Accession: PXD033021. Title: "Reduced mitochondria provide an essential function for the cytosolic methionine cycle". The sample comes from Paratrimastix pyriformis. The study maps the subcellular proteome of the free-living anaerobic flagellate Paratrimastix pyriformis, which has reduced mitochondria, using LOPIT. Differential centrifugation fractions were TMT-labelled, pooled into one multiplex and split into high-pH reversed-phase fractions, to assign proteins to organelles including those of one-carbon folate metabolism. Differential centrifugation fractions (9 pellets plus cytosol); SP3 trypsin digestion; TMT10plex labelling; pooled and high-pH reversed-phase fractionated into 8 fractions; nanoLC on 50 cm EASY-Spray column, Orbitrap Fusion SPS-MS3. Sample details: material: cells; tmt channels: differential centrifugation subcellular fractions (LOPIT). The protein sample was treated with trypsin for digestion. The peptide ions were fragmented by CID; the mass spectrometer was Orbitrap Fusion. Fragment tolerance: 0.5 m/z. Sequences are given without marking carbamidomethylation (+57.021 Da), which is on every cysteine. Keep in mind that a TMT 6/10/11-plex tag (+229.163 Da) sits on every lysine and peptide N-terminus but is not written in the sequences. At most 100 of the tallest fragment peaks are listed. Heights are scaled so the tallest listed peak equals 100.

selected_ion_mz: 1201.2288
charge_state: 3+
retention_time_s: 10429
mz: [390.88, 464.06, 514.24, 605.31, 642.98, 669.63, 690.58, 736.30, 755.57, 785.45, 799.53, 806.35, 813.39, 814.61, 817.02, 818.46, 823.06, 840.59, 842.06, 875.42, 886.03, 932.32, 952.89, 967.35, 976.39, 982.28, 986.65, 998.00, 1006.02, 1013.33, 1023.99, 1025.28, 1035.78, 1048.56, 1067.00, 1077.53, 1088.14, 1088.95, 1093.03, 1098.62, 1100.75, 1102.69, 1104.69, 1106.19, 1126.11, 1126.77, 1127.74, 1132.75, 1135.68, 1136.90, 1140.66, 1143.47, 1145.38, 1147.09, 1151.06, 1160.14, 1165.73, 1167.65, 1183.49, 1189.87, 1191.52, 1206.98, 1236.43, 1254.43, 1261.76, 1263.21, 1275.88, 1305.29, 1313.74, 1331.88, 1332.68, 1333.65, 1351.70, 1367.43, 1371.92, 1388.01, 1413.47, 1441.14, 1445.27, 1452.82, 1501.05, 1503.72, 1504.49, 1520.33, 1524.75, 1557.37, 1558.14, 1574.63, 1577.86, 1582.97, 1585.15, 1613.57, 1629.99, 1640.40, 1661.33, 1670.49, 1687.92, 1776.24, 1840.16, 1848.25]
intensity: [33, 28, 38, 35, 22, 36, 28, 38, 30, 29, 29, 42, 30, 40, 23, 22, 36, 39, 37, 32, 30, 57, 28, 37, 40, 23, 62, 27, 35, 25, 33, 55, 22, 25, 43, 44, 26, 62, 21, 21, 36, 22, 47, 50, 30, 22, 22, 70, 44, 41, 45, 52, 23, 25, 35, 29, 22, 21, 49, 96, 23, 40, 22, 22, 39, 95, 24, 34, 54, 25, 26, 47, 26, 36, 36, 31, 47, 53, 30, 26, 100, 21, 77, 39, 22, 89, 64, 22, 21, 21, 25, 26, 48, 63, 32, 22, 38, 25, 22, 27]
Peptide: NVAATMDVDQLIEDTSSMNM[Oxidation]LTGLMDAEANR
Match probability: 50%
Other contenders: NVAATMDVDQLIEDTSSM[Oxidation]NMLTGLMDAEANR (40%)
From protein: SPFH/Band 7/PHB domain protein (PAPYR_7212, A0ABQ8UFV8)
Marked peaks (top candidate): 806.35 -> y7; 976.39 -> y9; 1077.53 -> y10; 1582.97 -> y14; 514.24 -> b3; 1501.05 -> b12; 967.35 -> b16²⁺; 1206.98 -> b20²⁺; 1263.21 -> b21²⁺; 1313.74 -> b22²⁺; 1557.37 -> b27²⁺; 799.53 -> b6-H2O; 1254.43 -> b21-H2O²⁺; 1629.99 -> y30²⁺ or b13